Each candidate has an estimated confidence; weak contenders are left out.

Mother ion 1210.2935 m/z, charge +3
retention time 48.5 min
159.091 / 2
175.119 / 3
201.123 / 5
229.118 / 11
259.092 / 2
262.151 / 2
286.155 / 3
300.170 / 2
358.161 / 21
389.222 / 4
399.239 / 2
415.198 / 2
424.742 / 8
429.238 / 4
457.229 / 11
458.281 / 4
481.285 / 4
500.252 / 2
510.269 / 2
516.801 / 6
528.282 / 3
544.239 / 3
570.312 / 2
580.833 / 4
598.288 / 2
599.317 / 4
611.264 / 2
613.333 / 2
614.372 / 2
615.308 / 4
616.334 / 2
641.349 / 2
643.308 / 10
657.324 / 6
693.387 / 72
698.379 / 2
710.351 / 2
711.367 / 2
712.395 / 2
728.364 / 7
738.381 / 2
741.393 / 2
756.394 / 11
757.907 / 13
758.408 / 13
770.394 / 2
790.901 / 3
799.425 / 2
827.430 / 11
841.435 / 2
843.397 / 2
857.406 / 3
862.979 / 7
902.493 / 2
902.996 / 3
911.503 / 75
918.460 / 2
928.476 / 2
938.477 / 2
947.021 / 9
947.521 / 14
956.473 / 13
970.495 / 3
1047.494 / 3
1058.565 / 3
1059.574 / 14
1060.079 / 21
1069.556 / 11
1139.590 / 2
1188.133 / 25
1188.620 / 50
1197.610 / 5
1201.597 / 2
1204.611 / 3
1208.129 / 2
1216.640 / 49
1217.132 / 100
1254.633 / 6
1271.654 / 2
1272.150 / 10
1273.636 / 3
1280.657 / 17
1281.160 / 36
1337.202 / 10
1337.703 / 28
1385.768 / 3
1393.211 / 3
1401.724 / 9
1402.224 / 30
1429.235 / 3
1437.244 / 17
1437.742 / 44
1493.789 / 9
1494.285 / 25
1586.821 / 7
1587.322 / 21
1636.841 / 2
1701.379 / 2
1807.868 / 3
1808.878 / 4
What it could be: {"VEEVWLAELQGPC(cam)PQAPPLEPGAQALAYRPVSR": "99%"}
Precursor error: +2.2 ppm
Residues the ladder does not order: V1-E2, P14-Q15, P18-L19, P21-A23, R29-V31
Peak annotations:
ion	m/z
y1	175.119
y2	262.151
y5	614.372
y6++	389.222
y7++	424.742
y8++	481.285
y9++	516.801
y10++	580.833
y13	1385.768
y13++	693.387
y14++	757.907
y16++	862.979
y17++	911.503
y18++	947.021
y20++	1059.574
y21++	1139.590
y23++	1216.640
y24++	1280.657
y25++	1337.202
y26++	1401.724
y27++	1437.244
y28++	1493.789
y29++	1586.821
b2	229.118
b3	358.161
b4	457.229
b5	643.308
b6	756.394
b7	827.430
b8	956.473
b9	1069.556
b10	1197.610
b11	1254.633
b16	1807.868
y17-H2O++	902.493
y17-NH3++	902.996
y24-H2O++	1271.654
y24-NH3++	1272.150
y26-NH3++	1393.211
b6-H2O	738.381
a2	201.123
a4	429.238
a8	928.476
precursor-NH3+++	1204.611
int EE	259.092
int VW	286.155
int WL	300.170
int VWL	399.239
int EVW	415.198
int WLAE	500.252
int EVWL	528.282
int EEVW	544.239
Imm-W	159.091
y14++ iso1	758.408
y18++ iso1	947.521
y20++ iso1	1060.079
y23++ iso1	1217.132
y24++ iso1	1281.160
y25++ iso1	1337.703
y26++ iso1	1402.224
y27++ iso1	1437.742
y28++ iso1	1494.285
y29++ iso1	1587.322
b16 iso1	1808.878

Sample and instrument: The sample: run type: standard. Fragmentation type: HCD. Source: synthetic peptides.